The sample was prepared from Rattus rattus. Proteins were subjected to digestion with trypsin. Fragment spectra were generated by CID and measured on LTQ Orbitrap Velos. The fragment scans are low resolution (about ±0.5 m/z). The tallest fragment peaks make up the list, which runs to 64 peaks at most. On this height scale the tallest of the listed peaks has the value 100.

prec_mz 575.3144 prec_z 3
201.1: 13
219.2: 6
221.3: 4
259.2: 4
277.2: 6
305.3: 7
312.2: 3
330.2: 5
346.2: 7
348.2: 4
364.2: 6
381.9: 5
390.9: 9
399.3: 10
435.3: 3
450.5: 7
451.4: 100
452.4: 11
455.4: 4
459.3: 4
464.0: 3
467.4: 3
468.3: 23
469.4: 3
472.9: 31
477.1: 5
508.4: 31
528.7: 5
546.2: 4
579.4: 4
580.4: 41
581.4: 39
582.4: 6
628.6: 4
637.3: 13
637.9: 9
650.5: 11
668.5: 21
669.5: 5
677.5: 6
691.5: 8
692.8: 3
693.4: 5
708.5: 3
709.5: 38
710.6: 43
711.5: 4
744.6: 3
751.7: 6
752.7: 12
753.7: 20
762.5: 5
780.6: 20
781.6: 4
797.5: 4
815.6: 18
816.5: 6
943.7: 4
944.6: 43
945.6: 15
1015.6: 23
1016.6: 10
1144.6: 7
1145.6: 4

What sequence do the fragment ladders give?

Charge 3+ and m/z 575.3144 put the neutral mass of the precursor at 1722.921 Da.

Reading the y ions from the C-terminus, with water plus a proton (19.018) as the start:
y1 451.4: +432.4 = K(+304.21)
y2 580.4: +129.0 = E
y3 709.5: +129.1 = E
y4 780.6: +71.1 = A
Subtracting the last y ion from MH+: 943.3 = an unread stretch

Take a proton (1.007) as the start and read the b series from the N-terminus:
b1 468.3: +467.3 = Y with the terminal +304.21
b3 668.5: +200.2 = tentatively A + E, or L/I + S, or T + V, order unknown
b4 815.6: +147.1 = F
b5 944.6: +129.0 = E
b6 1015.6: +71.0 = A
b7 1144.6: +129.0 = E
The gap from the last b ion to the whole peptide (MH+, less water) is 561.3, which corresponds to tentatively E + K(+304.21), order unknown

Together the steps give [iTRAQ8plex]-Y<200.2>FEAEEK[iTRAQ8plex], with each open stretch written as its mass.

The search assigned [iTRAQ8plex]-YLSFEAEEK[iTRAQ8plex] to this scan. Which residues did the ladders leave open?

Gap 200.2 -> LS (200.116)
Whole peptide: calculated 1722.929 Da, measured 1722.921.

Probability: 99%
Marked peaks: 451.4 (y1), 580.4 (y2), 709.5 (y3), 780.6 (y4), 390.9 (y4++), 455.4 (y5++), 468.3 (b1), 668.5 (b3), 815.6 (b4), 944.6 (b5), 472.9 (b5++), 1015.6 (b6), 508.4 (b6++), 1144.6 (b7), 637.3 (b8++), 691.5 (y3-H2O), 762.5 (y4-H2O), 650.5 (b3-H2O), 797.5 (b4-H2O), 399.3 (b4-H2O++), 452.4 (y1 iso1), 469.4 (b1 iso1), 669.5 (b3 iso1), 781.6 (y4 iso1), 816.5 (b4 iso1), 945.6 (b5 iso1), 1016.6 (b6 iso1), 1145.6 (b7 iso1)